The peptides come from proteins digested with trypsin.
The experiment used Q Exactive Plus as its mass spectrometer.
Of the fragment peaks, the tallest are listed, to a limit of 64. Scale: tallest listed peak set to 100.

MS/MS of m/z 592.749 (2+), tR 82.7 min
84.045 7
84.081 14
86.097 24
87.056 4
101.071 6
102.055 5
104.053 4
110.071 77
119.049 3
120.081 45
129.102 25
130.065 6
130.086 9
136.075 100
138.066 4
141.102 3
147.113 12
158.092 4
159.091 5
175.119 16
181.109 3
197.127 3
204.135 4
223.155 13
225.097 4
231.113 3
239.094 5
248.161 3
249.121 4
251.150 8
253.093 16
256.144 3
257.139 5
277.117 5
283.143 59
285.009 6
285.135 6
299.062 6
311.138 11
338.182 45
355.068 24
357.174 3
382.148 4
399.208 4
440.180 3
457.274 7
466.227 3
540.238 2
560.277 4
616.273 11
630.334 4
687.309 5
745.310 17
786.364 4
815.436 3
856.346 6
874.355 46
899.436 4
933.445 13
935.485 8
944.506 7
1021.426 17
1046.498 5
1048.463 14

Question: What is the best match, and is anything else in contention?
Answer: YFEEYDYR
Certainty: very strong

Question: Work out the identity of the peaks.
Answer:
175.119,y1
338.182,y2
616.273,y4
745.310,y5
874.355,y6
1021.426,y7
311.138,b2
440.180,b3
158.092,y1-NH3
856.346,y6-H2O
283.143,a2
249.121,internal-FE-CO
277.117,internal-FE
84.045,E-H2O immonium
102.055,E immonium
120.081,F immonium
136.075,Y immonium

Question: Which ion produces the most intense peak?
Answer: m/z 136.075 = Y immonium; the immonium ion of tyrosine.

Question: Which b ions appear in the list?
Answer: b2 and b3.